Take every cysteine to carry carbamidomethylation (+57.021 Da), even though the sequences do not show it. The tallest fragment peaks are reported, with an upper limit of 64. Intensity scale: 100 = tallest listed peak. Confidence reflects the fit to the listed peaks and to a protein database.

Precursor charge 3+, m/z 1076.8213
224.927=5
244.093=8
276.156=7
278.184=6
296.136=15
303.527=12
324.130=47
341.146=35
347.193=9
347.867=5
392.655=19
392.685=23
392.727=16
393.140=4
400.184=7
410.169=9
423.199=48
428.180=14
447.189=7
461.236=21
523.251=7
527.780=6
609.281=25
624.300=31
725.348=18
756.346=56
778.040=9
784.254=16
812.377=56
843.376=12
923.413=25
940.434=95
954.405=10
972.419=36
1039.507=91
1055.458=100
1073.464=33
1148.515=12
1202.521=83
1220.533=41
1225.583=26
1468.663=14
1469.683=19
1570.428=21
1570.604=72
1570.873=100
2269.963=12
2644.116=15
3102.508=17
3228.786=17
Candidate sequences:
1) GHEVWFSETFPNESIENWVQSTYNAEK (prob. 0.99)
Mods: none
Error: -1.6 ppm
Intensity explained: 69%
Backbone bonds with an ion: 18 of 26
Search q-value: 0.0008
Measured neutral mass: 3227.442 Da
Specificity: one end was not made by the enzyme
Stretches of unproven order: G1-E3, P11-I15, E16-N17, E26-K27
Peaks accounted for: [(244.09, "int(NE)"), (276.16, "y2"), (296.14, "a3"), (324.13, "b3"), (341.15, "int(PNE)"), (347.19, "y3"), (423.20, "b4"), (428.18, "int(PNES)"), (461.24, "y4"), (609.28, "b5"), (624.30, "y5"), (725.35, "y6"), (756.35, "b6"), (812.38, "y7"), (843.38, "b7"), (923.41, "y8-NH3"), (940.43, "y8"), (954.41, "b8-H2O"), (972.42, "b8"), (1039.51, "y9"), (1055.46, "b9-H2O"), (1073.46, "b9"), (1202.52, "b10-H2O"), (1220.53, "b10"), (1225.58, "y10"), (1468.66, "y12")]

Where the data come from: The sample originates from Schistosoma mansoni. Proteins were digested with trypsin.